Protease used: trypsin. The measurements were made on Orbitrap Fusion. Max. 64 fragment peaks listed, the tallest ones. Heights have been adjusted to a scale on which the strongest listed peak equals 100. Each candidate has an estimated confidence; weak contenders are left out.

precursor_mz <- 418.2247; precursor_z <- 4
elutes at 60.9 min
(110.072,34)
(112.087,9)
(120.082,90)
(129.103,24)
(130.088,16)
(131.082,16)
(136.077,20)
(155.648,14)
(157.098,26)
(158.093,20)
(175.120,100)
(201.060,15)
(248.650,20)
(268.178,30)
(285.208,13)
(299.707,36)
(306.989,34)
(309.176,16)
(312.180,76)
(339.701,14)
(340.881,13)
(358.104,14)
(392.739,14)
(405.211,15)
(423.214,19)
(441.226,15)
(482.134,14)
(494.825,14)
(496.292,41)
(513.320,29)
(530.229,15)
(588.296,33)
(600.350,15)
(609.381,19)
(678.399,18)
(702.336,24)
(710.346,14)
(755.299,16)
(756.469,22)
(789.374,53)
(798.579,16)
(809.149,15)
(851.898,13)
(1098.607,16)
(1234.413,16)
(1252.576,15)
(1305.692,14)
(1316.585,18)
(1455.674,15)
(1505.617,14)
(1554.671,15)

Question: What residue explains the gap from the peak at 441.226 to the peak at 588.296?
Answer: Gap: 147.070 | Match: phenylalanine (F) | Residue mass: 147.068

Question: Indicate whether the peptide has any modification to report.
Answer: Negative.

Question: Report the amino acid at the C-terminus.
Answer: Arginine (R)

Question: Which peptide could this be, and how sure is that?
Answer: KRVEISAPSNFEHR
Match probability: 0.99
Could also be: none found

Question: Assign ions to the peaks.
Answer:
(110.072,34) [Imm-H]
(112.087,9) [Imm-R-NH3]
(120.082,90) [Imm-F]
(129.103,24) [unknown]
(130.088,16) [unknown]
(131.082,16) [unknown]
(136.077,20) [unknown]
(155.648,14) [unknown]
(157.098,26) [unknown]
(158.093,20) [y1-NH3]
(175.120,100) [y1]
(201.060,15) [unknown]
(248.650,20) [b4-NH3++]
(268.178,30) [b2-NH3]
(285.208,13) [b2]
(299.707,36) [unknown]
(306.989,34) [unknown]
(309.176,16) [unknown]
(312.180,76) [y2]
(339.701,14) [unknown]
(340.881,13) [unknown]
(358.104,14) [unknown]
(392.739,14) [b7++]
(405.211,15) [unknown]
(423.214,19) [y3-H2O]
(441.226,15) [y3]
(482.134,14) [unknown]
(494.825,14) [unknown]
(496.292,41) [b4-NH3]
(513.320,29) [b4]
(530.229,15) [unknown]
(588.296,33) [y4]
(600.350,15) [unknown]
(609.381,19) [b5-NH3]
(678.399,18) [unknown]
(702.336,24) [y5]
(710.346,14) [unknown]
(755.299,16) [unknown]
(756.469,22) [unknown]
(789.374,53) [y6]
(798.579,16) [unknown]
(809.149,15) [unknown]
(851.898,13) [unknown]
(1098.607,16) [unknown]
(1234.413,16) [unknown]
(1252.576,15) [unknown]
(1305.692,14) [unknown]
(1316.585,18) [unknown]
(1455.674,15) [unknown]
(1505.617,14) [unknown]
(1554.671,15) [unknown]